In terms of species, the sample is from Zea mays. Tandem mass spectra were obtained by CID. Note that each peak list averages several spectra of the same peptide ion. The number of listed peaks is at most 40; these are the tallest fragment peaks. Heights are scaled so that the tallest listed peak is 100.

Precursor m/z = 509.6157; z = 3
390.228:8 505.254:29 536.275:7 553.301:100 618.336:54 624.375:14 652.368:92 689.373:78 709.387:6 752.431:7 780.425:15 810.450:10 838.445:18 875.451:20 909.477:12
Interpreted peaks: 553.301 [b5], 652.368 [b6], 689.373 [y7], 618.336 [y6], 505.254 [y5], 875.451 [y8], 838.445 [b7], 624.375 [a6], 909.477 [b8], 810.450 [a7], 390.228 [y4], 536.275 [b5-NH3]
ID: RPLADVWALDTAAK
Confidence: 0.90
Monoisotopic mass: 1525.8253 Da | Bonds covered: 6 of 13